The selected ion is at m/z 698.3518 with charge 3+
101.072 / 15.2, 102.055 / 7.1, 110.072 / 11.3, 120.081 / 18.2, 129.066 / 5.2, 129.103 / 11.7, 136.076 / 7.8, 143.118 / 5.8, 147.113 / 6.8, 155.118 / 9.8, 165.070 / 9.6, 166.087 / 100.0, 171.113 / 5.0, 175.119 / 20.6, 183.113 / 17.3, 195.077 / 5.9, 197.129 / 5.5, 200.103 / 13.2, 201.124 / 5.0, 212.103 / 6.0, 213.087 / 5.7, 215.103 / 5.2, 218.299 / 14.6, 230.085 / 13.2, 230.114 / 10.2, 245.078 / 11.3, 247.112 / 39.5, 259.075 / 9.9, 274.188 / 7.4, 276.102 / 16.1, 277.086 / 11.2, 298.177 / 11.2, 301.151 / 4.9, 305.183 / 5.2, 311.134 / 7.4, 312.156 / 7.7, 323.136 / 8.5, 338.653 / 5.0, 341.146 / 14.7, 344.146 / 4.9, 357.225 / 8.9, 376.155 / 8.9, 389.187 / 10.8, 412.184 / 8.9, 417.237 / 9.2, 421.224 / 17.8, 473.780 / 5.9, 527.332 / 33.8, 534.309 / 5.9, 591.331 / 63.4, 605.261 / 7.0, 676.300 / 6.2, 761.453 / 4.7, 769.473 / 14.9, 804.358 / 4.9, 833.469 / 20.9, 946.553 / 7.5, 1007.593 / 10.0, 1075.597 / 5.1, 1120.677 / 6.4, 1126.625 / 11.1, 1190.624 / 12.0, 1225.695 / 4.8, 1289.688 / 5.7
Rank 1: VM(ox)ETQAQVDELK(gg)GIM(ox)VR 0.99
Modifications: oxidation on M2, a diglycine remnant of ubiquitin on K12 and oxidation on M15
Elemental formula: C86H149N25O31S2
Calculated mass: 2092.0293 Da
Precursor error: +2.1 ppm
Bond coverage: 14 of 16
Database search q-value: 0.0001
Protein: Vesicle-associated membrane protein 7 (VAMP7, P51809)
Location: 126-142
Species: Homo sapiens
Observed mass: 2092.034 Da
Order not fixed by the main ion series: V1-M2, T4-Q5
Assigned peaks: 101.07 (Q immonium) | 102.06 (E immonium) | 175.12 (y1) | 183.11 (b2-64) | 247.11 (b2) | 274.19 (y2) | 301.15 (TQA internal) | 312.16 (b3-64) | 344.15 (VDE internal) | 357.23 (y3-64) | 376.16 (b3) | 417.24 (y6(2+)) | 421.22 (y3) | 473.78 (y7(2+)) | 527.33 (y5-64) | 534.31 (y4) | 591.33 (y5) | 605.26 (b5) | 676.30 (b6) | 769.47 (y6-64) | 804.36 (b7) | 833.47 (y6) | 946.55 (y7) | 1075.60 (y8) | 1126.63 (y9-64) | 1190.62 (y9) | 1225.70 (y10-64) | 1289.69 (y10)

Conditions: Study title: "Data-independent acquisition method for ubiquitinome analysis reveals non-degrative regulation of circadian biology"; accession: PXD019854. Organism: Homo sapiens. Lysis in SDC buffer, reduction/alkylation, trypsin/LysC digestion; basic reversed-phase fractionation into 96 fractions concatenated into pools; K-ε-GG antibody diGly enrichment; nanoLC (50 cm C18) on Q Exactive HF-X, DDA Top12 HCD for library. Experimental condition: strain: U2OS; material: cells; treatment: MG132 (proteasome inhibitor); dose: 10 µM; time: 4 h; medium: DMEM with 10% fetal bovine serum; extract: diGly (K-ε-GG) antibody enrichment; fraction: pool P1. Digestion was done with trypsin. Fragmented by HCD.